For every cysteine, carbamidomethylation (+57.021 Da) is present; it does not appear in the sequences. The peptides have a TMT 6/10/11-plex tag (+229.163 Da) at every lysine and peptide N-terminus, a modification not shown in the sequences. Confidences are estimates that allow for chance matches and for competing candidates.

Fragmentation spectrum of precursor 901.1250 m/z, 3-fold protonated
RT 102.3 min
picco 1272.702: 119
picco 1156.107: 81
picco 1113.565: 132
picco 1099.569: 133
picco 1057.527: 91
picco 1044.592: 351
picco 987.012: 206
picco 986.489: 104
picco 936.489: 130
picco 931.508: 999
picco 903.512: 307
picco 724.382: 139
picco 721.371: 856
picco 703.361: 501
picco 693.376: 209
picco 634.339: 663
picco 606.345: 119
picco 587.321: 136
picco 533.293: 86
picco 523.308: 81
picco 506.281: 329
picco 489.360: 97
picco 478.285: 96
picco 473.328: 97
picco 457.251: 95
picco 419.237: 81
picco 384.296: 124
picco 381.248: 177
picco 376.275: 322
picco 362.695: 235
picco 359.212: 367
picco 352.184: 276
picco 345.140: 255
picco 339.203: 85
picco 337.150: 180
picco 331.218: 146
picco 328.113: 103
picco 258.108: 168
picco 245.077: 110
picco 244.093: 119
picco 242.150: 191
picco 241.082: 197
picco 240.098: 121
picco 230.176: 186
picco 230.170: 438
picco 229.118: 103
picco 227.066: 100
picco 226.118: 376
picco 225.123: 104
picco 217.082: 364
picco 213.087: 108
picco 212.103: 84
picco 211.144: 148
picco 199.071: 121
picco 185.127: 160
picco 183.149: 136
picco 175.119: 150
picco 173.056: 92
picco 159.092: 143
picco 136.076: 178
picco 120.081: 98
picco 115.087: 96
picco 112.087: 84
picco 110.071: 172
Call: EFQSPLILDEDQAREPQLQES
Conf.: secure
Calculated mass: 2700.3445 Da | Share of listed intensity explained: 65% | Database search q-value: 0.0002 | Protein: UDP-N-acetylhexosamine pyrophosphorylase-like protein 1 (UAP1L1, Q3KQV9) | Species: Homo sapiens | Observed mass: 2700.353 Da
Marked peaks: {"b(6)": 931.508, "b(4)": 721.371, "b(3)": 634.339, "b(4)-H2O": 703.361, "whole tag": 230.170, "int PQ": 226.118, "b(1)": 359.212, "y(2)-H2O": 217.082, "b(7)": 1044.592, "b(2)": 506.281, "a(6)": 903.512, "y(3)-H2O": 345.140, "a(4)": 693.376, "int QL": 242.150, "int QE": 258.108, "int PL": 211.144, "a(1)": 331.218, "int PL-CO": 183.149, "b(17)^2": 1113.565, "b(14)^2": 936.489, "int QE-H2O": 240.098, "b(9)": 1272.702, "int DQ": 244.093, "a(3)": 606.345, "int DE": 245.077, "y(8)": 986.489, "int LD": 229.118, "int DE-H2O": 227.066, "immonium F": 120.081, "a(2)": 478.285, "y(9)": 1057.527, "int PQL": 339.203, "immonium R-NH3": 112.087}

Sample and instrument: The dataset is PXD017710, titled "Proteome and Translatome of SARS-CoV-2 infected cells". The biological material was derived from Homo sapiens. Sample conditions: run type: fraction series; material: cells; fraction: 1. For digestion, trypsin was used. Mass spectrometer Q Exactive HF, fragmentation HCD.